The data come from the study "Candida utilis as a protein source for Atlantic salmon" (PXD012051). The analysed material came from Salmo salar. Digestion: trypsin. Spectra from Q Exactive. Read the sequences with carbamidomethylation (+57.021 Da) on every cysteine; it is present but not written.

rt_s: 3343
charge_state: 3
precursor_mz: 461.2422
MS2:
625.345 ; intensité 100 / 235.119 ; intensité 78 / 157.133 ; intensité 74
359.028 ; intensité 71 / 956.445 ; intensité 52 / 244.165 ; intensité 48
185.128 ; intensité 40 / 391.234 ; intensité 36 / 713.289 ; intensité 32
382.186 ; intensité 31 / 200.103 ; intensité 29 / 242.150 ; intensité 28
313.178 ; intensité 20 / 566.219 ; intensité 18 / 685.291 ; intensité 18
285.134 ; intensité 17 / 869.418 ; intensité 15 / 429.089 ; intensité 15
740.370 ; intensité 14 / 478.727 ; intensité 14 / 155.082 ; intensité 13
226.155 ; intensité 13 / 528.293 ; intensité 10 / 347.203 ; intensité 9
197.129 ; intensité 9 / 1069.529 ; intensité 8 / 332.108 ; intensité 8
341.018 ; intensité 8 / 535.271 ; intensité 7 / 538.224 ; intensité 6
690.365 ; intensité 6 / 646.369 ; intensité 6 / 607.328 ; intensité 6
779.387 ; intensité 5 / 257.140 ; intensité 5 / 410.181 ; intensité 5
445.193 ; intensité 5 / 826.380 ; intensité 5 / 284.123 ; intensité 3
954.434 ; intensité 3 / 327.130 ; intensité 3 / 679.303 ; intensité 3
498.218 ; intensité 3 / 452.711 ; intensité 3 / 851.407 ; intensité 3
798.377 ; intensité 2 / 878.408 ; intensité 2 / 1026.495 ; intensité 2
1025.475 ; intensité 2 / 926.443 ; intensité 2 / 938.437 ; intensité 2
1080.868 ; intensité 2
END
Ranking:
1. LAGALSEDPHFPK [99%]
Modified residues: none; Chemical formula: C63H96N16O19; Monoisotopic mass: 1380.7038 Da; Precursor mass error: +0.7 ppm; Bond coverage: 10 of 12; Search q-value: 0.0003; Measured neutral mass: 1380.705 Da
Labelled peaks: 244.165 = y2, 391.234 = y3, 528.293 = y4, 625.345 = y5, 313.178 = y5++, 740.370 = y6, 869.418 = y7, 956.445 = y8, 478.727 = y8++, 1069.529 = y9, 535.271 = y9++, 185.128 = b2, 242.150 = b3, 226.155 = y2-H2O, 851.407 = y7-H2O, 938.437 = y8-H2O, 157.133 = a2, 200.103 = internal AGA, 235.119 = internal PH, 257.140 = internal HF-CO, 285.134 = internal HF, 332.108 = internal SED, 382.186 = internal PHF, 445.193 = internal LSED